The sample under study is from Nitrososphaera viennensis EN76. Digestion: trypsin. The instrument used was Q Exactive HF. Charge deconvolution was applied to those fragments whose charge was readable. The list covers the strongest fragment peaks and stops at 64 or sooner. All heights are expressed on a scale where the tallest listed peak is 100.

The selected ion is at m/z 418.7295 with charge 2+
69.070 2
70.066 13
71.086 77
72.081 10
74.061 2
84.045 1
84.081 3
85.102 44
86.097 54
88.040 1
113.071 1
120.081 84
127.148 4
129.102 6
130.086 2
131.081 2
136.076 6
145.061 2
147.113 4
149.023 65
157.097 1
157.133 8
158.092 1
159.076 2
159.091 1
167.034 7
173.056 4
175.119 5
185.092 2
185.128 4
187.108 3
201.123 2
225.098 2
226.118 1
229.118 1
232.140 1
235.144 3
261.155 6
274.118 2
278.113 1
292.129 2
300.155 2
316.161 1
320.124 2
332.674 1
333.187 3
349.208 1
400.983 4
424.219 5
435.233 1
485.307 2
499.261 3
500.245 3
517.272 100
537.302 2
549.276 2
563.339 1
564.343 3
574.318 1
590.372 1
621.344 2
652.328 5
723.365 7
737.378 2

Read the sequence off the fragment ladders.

Precursor m/z 418.7295 at 2+ works out to 835.444 Da neutral mass.

The y series is read from the C-terminus and starts from water plus a proton (19.018):
y1 147.113: +128.095 = K
y2 261.155: +114.042 = N
y3 424.219: +163.064 = Y
y4 537.302: +113.083 = L/I
y5 652.328: +115.026 = D
y6 723.365: +71.037 = A
Remainder from the last y ion to MH+: 113.09 = L/I

b series, N-terminal end first, starting from the mass of a proton (1.007):
b2 185.128: +184.121 = a gap consistent with A + L/I
b3 300.155: +115.027 = D

The spectrum is assigned to IADIYNK, calculated mass 835.444 Da. Telling L from I takes more than these masses.

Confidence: 99%
Interpreted peaks: Imm-K-NH3 at 84.081; Imm-L/I at 86.097; Imm-D at 88.040; y1-H2O at 129.102; y1-NH3 at 130.086; Imm-Y at 136.076; y1 at 147.113; a2 at 157.133; b2 at 185.128; y2 at 261.155; b3 at 300.155; y3 at 424.219; y4 at 537.302; y5 at 652.328; y6 at 723.365